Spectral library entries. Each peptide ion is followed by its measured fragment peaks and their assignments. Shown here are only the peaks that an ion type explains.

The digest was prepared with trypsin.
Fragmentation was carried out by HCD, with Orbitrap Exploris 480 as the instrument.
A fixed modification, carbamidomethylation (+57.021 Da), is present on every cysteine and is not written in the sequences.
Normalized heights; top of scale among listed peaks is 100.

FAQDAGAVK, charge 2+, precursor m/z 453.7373
120.0804 64 immonium F
129.1019 100 y1-H2O
130.0861 20 y1-NH3
147.1125 31 y1
191.1177 15 a2
200.1027 9 internal AGA
219.1125 6 b2
244.0941 4 internal DAG
246.1814 6 y2
445.2724 3 y5
560.3018 6 y6
671.3384 6 y7-NH3
688.3611 5 y7
759.3958 6 y8
Posterior probability: 0.99

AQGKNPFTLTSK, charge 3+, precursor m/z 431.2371
120.0803 64 immonium F
129.1018 100 y1-H2O
130.0858 29 y1-NH3
147.1123 59 y1
159.0915 8 y3-H2O 2+
183.0760 12 b2-NH3
200.1018 11 b2
234.1445 15 y2
290.1476 7 b6-NH3 2+
335.1911 21 y3
448.2743 7 y4
499.2611 11 b5
549.3235 23 y5
793.4374 17 y7
Posterior probability: 0.99

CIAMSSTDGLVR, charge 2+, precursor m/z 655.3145
133.0423 13 a1
143.1169 6 internal GL-CO
157.1329 5 internal IA-CO
171.1120 5 internal GL
175.1180 18 y1
185.1274 5 internal IA
246.1257 100 a2
274.1208 28 b2
345.1565 27 b3
444.2911 20 y4
660.3691 4 y6
729.3875 3 y7-H2O
747.3953 11 y7
834.4268 32 y8
947.4599 3 y9-H2O
965.4665 28 y9
1018.4890 4 y10-H2O
1036.5022 69 y10
Posterior probability: 0.99

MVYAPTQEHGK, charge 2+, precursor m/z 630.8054
110.0710 13 immonium H
129.1019 69 y1-H2O
130.0860 21 y1-NH3
136.0753 54 immonium Y
147.1125 47 y1
171.1120 7 internal PT-CO
187.1071 8 y2-NH3
199.1068 8 internal PT
203.1212 100 a2
207.1119 18 internal YA-CO
231.1161 58 b2
235.1070 12 internal YA
341.1915 20 y3
394.1782 25 b3
398.7001 36 y7 2+
593.2671 10 internal PTQEH
778.3821 11 y7-H2O
796.3922 89 y7
867.4274 30 y8
1030.4906 47 y9
Posterior probability: 0.99

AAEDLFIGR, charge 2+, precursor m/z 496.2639
115.0856 33 a2
120.0797 100 immonium F
143.0803 31 b2
158.0916 7 y1-NH3
175.1177 35 y1
232.1390 15 y2
345.2216 14 y3
492.2899 28 y4
605.3761 19 y5
720.3972 25 y6
849.4387 23 y7
920.4847 7 y8
Posterior probability: 0.99